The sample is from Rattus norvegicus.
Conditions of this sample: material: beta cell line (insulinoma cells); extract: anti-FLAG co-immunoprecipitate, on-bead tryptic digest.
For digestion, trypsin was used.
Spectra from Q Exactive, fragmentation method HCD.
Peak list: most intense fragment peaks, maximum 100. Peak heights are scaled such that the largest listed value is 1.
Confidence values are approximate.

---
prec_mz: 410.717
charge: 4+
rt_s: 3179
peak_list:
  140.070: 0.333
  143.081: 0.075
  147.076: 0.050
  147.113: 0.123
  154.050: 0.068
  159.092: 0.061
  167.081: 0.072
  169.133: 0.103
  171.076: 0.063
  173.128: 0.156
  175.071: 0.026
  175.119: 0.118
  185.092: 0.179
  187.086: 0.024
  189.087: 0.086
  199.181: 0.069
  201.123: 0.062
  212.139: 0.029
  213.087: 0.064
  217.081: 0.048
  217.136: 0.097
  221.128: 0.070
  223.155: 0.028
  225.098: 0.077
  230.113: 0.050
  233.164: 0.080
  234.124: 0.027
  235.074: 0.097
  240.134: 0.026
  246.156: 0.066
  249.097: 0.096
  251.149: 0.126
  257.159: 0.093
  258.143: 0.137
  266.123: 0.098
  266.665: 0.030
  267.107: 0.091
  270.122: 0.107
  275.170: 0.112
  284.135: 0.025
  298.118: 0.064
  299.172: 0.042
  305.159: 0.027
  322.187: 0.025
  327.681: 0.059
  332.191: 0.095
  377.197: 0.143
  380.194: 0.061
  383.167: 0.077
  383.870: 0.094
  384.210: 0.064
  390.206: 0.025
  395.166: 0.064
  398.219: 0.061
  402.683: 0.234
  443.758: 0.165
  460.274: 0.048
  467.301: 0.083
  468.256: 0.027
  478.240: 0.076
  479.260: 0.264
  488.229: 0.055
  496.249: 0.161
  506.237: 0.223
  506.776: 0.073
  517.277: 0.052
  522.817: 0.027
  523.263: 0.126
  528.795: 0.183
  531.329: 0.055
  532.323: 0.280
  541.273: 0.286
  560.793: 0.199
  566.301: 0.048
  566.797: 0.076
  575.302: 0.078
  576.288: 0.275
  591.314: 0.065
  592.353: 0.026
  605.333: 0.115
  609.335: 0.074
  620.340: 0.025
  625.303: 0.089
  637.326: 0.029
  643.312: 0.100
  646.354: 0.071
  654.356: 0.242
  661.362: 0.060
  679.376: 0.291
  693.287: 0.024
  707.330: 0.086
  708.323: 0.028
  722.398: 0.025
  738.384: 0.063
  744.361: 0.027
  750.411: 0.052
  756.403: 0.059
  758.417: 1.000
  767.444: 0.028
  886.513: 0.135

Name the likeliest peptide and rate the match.
1) ETFLHSSALIEHQK: high, 99%

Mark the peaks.
541.273 -> y4, 654.356 -> y5, 258.143 -> y2-NH3, 523.263 -> y4-H2O, 147.113 -> y1, 275.170 -> y2, 383.870 -> y10³⁺, 257.159 -> y2-H2O, 575.302 -> y10²⁺, 566.797 -> y10-NH3²⁺, 506.776 -> y9²⁺, 213.087 -> b2-H2O, 327.681 -> y5²⁺, 750.411 -> y6-NH3, 566.301 -> y10-H2O²⁺, 637.326 -> y5-NH3, 767.444 -> y6

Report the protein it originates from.
Paternally-expressed gene 3 protein (Peg3, A0A8I5Y6D0), residues 524 to 537.

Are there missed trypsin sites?
The peptide contains none.

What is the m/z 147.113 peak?
The annotation at m/z 147.113 is y1, which stands for the last residue (K), charge 1+.

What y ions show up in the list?
y1, y2, y4, y5, y6, y9 and y10.